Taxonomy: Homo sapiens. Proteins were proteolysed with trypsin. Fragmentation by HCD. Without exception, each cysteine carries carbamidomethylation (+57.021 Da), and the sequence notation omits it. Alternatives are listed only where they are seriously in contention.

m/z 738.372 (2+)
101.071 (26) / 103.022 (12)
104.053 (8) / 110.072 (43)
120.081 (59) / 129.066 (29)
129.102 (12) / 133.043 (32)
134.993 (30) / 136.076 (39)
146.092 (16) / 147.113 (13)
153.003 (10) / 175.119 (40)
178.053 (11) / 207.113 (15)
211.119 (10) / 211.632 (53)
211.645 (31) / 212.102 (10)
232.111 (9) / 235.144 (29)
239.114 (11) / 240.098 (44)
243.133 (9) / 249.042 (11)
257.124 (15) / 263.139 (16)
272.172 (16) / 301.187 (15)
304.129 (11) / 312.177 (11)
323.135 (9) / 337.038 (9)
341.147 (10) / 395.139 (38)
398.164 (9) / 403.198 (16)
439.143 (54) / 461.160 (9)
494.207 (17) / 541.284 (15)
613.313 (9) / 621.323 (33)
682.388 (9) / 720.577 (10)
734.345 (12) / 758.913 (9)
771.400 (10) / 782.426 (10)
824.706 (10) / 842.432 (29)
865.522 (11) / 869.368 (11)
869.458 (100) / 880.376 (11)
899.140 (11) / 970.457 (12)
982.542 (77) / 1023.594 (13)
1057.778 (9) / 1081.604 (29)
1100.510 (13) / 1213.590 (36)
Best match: SFCVLSQLTQHR
Confidence: 99%
Modifications: only the fixed ones
Formula: C63H102N20O19S
Calculated mass: 1474.7351 Da
Matched intensity: 40%
Bonds covered: 8 of 11
Measured neutral mass: 1474.729 Da
Order not shown by the fragments: S1-F2, Q7-L8, T9-Q10
Peak identities: 869.458: y(7), 982.542: y(8), 120.081: imm(F), 110.072: imm(H), 175.119: y(1), 395.139: b(3), 621.323: y(10)++, 133.043: imm(C(cam)), 1081.604: y(9), 101.071: imm(Q), 494.207: b(4), 207.113: a(2), 541.284: y(4), 312.177: y(2), 782.426: y(6)